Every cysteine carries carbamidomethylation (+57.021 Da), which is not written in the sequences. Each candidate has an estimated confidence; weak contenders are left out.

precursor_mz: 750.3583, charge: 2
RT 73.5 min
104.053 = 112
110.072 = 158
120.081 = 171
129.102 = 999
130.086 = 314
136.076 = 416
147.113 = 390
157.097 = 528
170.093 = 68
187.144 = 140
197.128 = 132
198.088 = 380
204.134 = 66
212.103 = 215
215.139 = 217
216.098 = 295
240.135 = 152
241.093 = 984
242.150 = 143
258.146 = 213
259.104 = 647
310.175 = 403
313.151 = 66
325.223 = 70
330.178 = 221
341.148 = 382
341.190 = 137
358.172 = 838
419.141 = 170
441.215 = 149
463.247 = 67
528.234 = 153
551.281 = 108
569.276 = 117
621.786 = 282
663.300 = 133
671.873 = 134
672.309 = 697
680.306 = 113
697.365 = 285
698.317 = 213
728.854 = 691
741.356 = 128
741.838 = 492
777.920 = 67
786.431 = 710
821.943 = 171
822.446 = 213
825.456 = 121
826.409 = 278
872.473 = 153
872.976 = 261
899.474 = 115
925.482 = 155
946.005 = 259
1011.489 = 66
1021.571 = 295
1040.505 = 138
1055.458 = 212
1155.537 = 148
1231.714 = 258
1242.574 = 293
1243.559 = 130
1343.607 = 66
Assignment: [+43.0058]-LTSDDVKEQMYK (prob. 90%)
Chemical formula: C63H102N16O24S | Calculated monoisotopic mass: 1498.6974 Da | Cleavages seen: 11 of 11 | Protein: Small ribosomal subunit protein uS15 (NEMVEDRAFT_v1g235818, A7SQP1) | Taxon: Nematostella vectensis | Precursor neutral mass: 1498.702 Da
Identified fragments: 147.113 y1+ | 310.175 y2+ | 441.215 y3+ | 569.276 y4+ | 698.317 y5+ | 826.409 y6+ | 925.482 y7+ | 463.247 y7++ | 1040.505 y8+ | 1155.537 y9+ | 1242.574 y10+ | 621.786 y10++ | 1343.607 y11+ | 672.309 y11++ | 157.097 b1+ | 258.146 b2+ | 130.086 y1-NH3+ | 680.306 y5-H2O+ | 663.300 y11-H2O++ | 240.135 b2-H2O+ | 129.102 a1+ | 741.356 parent-H2O++ | 741.838 parent-NH3++ | 419.141 internal-TSDD | 104.053 M immonium | 136.076 Y immonium

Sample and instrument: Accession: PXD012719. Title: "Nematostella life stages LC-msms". Species: Nematostella vectensis. Peptides were generated by digestion with trypsin. Instrument: Q Exactive (fragmentation by HCD).